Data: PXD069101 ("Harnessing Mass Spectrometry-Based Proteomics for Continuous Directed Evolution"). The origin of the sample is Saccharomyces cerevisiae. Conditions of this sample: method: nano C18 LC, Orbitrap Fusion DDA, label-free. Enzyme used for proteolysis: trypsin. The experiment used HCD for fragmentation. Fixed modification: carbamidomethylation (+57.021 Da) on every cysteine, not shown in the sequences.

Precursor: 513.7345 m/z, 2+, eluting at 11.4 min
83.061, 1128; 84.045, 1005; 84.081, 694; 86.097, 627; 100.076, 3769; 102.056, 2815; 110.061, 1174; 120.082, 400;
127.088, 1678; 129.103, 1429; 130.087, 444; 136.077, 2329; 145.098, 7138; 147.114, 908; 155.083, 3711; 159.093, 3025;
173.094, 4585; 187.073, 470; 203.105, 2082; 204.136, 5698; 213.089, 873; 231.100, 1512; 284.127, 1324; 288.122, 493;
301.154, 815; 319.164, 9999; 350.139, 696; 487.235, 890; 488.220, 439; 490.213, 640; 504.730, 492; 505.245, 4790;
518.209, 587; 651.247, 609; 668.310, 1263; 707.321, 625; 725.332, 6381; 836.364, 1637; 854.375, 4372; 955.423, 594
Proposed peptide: ATEGYWN[+0.9840]GK
Reliability: 99%
Mods: deamidation on N7
Elemental formula: C46H63N11O16
Error: +8.8 ppm
Share of listed intensity explained: 87%
Bonds covered: 8 of 8
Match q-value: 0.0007
Order taken from the database: none
Fragment annotation: immonium E-H2O at 84.045; immonium K-NH3 at 84.081; immonium E at 102.056; y1-H2O at 129.103; y1-NH3 at 130.087; immonium Y at 136.077; a2 at 145.098; y1 at 147.114; b2-H2O at 155.083; immonium W at 159.093; b2 at 173.094; int. EG at 187.073; int. TE-CO at 203.105; y2 at 204.136; int. TE-H2O at 213.089; int. TE at 231.100; b3-H2O at 284.127; int. TEG at 288.122; y3-H2O at 301.154; y3 at 319.164; int. EGY at 350.139; y4-H2O at 487.235; y4-NH3 at 488.220; precursor-H2O++ at 504.730; y4 at 505.245; y5 at 668.310; y6 at 725.332; y7-H2O at 836.364; y7 at 854.375; y8 at 955.423